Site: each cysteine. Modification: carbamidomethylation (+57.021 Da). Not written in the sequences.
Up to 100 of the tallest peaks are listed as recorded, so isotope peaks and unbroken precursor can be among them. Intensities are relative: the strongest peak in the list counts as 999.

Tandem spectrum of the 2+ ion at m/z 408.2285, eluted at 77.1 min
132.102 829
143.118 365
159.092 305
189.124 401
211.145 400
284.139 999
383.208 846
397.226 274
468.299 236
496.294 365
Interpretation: IPWVMGL (almost certain, 99%)
PTMs: none; Elemental formula: C40H62N8O8S; Theoretical neutral mass: 814.4411 Da; Bond coverage: 5 of 6; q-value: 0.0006; Protein match: CydA, cytochrome d ubiquinol oxidase, subunit I (cydA, Q577R6); Location: 289-295; Specificity: one end was not made by the enzyme
Annotated peaks: 132.102 = y1, 189.124 = y2, 211.145 = b2, 397.226 = b3, 496.294 = b4, 468.299 = a4, 284.139 = internal-PW, 383.208 = internal-PWV, 159.092 = imm W

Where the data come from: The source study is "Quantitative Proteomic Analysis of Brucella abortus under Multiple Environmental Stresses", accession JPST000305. Taxon: Brucella abortus. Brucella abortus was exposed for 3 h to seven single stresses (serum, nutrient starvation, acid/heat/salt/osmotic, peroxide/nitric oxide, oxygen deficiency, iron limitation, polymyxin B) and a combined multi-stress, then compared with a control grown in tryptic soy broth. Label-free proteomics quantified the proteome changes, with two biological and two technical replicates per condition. Sample conditions: strain: 104-M; material: cells. Proteolysis was carried out with trypsin. Instrument for these spectra: Q Exactive.